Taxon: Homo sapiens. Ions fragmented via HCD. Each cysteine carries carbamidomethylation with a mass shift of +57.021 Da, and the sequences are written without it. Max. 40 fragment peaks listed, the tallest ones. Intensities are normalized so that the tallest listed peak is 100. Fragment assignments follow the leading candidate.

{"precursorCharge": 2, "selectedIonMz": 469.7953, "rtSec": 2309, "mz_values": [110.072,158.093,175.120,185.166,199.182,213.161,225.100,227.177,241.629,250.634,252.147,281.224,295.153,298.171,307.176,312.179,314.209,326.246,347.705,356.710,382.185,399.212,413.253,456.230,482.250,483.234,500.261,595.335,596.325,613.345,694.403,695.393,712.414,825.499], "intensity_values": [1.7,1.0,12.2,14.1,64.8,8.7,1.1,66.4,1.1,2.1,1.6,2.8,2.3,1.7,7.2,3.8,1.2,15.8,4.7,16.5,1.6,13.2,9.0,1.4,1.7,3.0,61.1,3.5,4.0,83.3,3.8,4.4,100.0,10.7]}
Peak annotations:
y1: 175.120
y2: 312.179
y3: 399.212
y4: 500.261
y4^2: 250.634
y5: 613.345
y5^2: 307.176
y6: 712.414
y6^2: 356.710
y7: 825.499
y7^2: 413.253
b2: 227.177
b3: 326.246
y1-17: 158.093
y2-17: 295.153
y3-17: 382.185
y4-18: 482.250
y4-17: 483.234
y4-18^2: 241.629
y5-18: 595.335
y5-18^2: 298.171
y6-18: 694.403
y6-17: 695.393
y6-18^2: 347.705
a2: 199.182
int(LV-28): 185.166
int(LV): 213.161
int(SH): 225.100
int(VLT): 314.209
Imm-H: 110.072
Shortlist: {"LLVLTSHR": "confident, 99%"}
Modifications: none; Calculated monoisotopic mass: 937.5709 Da; Precursor mass error: +5.5 ppm; Matched intensity: 98%; Cleavages seen: 7 of 7; Protein's organism: Homo sapiens; Order taken from the database: none